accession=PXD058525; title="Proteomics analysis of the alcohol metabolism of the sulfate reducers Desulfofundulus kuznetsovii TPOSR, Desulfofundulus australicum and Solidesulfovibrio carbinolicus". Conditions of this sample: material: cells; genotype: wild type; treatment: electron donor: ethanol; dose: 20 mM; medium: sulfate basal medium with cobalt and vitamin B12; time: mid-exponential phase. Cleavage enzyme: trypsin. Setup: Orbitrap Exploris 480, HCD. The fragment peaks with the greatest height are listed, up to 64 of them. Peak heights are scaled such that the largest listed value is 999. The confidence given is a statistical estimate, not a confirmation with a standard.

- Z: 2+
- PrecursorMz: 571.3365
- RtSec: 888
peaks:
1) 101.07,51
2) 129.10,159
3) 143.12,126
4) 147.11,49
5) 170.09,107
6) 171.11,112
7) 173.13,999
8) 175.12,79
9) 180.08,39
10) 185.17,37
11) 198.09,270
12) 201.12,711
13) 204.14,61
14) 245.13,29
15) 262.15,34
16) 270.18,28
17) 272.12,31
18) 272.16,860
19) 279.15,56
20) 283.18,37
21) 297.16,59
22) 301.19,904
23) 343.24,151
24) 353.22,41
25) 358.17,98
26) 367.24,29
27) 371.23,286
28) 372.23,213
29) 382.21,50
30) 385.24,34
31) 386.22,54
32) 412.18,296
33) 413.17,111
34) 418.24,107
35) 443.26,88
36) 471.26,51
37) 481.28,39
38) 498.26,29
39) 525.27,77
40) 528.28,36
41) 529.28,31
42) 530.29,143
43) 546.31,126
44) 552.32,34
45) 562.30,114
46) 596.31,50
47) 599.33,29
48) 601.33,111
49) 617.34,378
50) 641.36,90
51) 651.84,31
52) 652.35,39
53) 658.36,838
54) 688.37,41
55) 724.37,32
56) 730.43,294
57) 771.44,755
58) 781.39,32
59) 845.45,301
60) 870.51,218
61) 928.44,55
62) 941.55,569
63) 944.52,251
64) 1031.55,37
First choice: TVAVIGASAAPGK
Chance of being right: 99%
Mods: none; Monoisotopic mass: 1140.6503 Da; Mass error: +7.2 ppm; Intensity explained: 67%; Observed mass: 1140.658 Da
Peak annotations: 129.10 is y1-H2O | 143.12 is internal VA-CO | 147.11 is y1 | 171.11 is internal VA | 173.13 is a2 | 201.12 is b2 | 204.14 is y2 | 270.18 is internal VAV | 272.16 is b3 | 283.18 is y3-H2O | 297.16 is internal AAPG | 301.19 is y3 | 343.24 is a4 | 353.22 is b4-H2O | 371.23 is b4 | 372.23 is y4 | 386.22 is y9 2+ | 443.26 is y5 | 530.29 is y6 | 601.33 is y7 | 658.36 is y8 | 771.44 is y9 | 870.51 is y10 | 941.55 is y11